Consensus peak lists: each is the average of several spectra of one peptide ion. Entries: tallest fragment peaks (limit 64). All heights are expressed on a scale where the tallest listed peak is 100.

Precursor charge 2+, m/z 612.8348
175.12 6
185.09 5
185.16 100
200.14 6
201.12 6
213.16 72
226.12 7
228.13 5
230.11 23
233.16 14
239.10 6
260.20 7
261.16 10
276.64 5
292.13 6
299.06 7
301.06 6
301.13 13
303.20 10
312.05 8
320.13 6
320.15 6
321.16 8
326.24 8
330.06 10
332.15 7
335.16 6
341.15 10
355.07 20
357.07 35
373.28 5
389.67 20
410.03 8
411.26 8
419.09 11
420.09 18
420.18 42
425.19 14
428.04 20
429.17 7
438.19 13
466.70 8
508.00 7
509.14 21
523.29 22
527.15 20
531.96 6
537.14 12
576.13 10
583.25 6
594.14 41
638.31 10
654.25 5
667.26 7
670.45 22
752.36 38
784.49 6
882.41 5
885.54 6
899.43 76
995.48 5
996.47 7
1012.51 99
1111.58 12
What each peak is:
- 303.20: y3
- 523.29: y5
- 638.31: y6
- 752.36: y7
- 899.43: y8
- 1012.51: y9
- 1111.58: y10
- 213.16: b2
- 326.24: b3
- 882.41: y8-NH3
- 995.48: y9-NH3
- 185.16: a2
- 233.16: int IF-CO
- 261.16: int IF
- 320.15: int YGV
Sequence: IVIFNDGYGVK
ID confidence: 0.99
Theoretical neutral mass: 1223.6550 Da
Cleavages seen: 7 of 10
From protein: Co-chaperonin GroES (groES, P0A6F9)
Order not shown by the fragments: G7-Y8, G9-K11

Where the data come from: Species of origin: Escherichia coli. The fragmentation method was HCD.